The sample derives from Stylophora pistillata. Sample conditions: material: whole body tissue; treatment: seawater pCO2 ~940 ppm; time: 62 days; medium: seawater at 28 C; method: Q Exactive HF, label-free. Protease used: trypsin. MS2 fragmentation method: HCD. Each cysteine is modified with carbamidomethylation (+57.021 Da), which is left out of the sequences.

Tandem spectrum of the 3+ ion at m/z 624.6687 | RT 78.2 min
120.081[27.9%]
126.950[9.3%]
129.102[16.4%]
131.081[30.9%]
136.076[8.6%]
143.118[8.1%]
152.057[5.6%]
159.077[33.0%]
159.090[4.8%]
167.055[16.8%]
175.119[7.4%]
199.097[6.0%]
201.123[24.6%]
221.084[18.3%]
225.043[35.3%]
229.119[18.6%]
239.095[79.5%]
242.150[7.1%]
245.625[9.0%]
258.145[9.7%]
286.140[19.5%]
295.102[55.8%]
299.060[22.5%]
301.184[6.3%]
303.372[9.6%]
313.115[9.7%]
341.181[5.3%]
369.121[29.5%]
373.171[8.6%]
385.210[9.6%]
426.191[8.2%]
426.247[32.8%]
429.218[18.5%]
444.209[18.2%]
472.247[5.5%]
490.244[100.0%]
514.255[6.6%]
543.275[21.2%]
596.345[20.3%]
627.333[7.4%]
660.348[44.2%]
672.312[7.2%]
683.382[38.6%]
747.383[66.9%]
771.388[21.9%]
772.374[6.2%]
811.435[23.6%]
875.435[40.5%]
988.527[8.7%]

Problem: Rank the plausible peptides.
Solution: {"SAVDAVVEILQSGIPM[Oxidation]AR": "confident, 99%"}

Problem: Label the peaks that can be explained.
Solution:
131.081,a2
159.077,b2
175.119,y1
201.123,int. VE-CO
229.119,int. VE
242.150,int. LQ
245.625,y4 2+
258.145,b3
286.140,int. AVD
373.171,b4
385.210,int. VDAV
426.247,y4-CH4SO
429.218,y8-H2O 2+
444.209,b5
490.244,y4
543.275,b6
660.348,y6
683.382,y7-CH4SO
747.383,y7
771.388,b8
875.435,y8
988.527,y9

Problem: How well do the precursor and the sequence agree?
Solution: We calculate m/z 624.6680, so the error is +1.1 ppm.

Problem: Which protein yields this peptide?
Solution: Probable D-lactate dehydrogenase, mitochondrial (LDHD, A0A2B4SPX3), residues 274 to 291.